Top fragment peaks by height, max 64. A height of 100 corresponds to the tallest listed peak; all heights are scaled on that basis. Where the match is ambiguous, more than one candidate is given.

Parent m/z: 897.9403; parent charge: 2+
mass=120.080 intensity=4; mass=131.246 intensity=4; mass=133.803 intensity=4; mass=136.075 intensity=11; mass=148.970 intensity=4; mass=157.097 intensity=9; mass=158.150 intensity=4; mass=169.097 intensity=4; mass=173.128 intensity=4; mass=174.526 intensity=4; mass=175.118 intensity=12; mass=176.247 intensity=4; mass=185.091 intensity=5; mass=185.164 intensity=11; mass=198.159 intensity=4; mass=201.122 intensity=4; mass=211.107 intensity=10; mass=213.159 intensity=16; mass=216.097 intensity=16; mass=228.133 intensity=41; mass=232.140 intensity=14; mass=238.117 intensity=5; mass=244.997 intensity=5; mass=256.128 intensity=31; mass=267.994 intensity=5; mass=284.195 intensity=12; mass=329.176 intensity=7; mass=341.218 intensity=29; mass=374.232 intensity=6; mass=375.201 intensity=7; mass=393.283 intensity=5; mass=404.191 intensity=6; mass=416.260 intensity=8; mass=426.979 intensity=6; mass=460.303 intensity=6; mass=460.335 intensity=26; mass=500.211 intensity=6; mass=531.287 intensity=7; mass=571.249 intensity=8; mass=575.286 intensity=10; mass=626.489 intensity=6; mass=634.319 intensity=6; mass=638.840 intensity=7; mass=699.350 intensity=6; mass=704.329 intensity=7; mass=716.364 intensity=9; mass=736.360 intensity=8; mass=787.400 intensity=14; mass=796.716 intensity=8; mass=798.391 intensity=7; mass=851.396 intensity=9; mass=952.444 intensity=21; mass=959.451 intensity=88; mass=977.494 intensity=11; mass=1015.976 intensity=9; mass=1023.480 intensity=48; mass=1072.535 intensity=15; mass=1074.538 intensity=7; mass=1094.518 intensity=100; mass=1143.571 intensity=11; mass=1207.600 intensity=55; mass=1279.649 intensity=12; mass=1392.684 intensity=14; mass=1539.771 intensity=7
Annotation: y1 +R at 175.118, y5 at 575.286, y6 +E at 704.329, y7 +F at 851.396, y8 +T at 952.444, y9 +A at 1023.480, y10 +A at 1094.518, y11 +L at 1207.600, y13 +NA at 1392.684, b2 +SP at 185.091, b3 +A at 256.128, b3-H2O at 238.117, b5-NH3 at 500.211, b6-NH3 at 571.249, a2 at 157.097, a3 at 228.133, int. PA at 169.097, int. SQ at 216.097, int. AFNA at 404.191, immonium F at 120.080
Possible sequences:
1. SPAFNALAATFESQNAR [near certain, 99%]
PTMs: none
Monoisotopic mass: 1793.8697 Da
Precursor mass error: -2.0 ppm
Matched intensity: 48%
Bonds covered: 11 of 16
Measured neutral mass: 1793.866 Da
Order taken from the database: S1-P2, N5-A6, S13-A16

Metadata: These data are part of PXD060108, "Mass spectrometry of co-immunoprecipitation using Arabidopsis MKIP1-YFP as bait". Sample source (organism): Arabidopsis thaliana. Sample conditions: strain: Col-0; extract: anti-YFP co-immunoprecipitate. Peptides were generated by digestion with trypsin. Tandem mass spectra were obtained on Q Exactive. These are deconvoluted peaks, so an ion of higher charge, the precursor included, can appear at its 1+ m/z.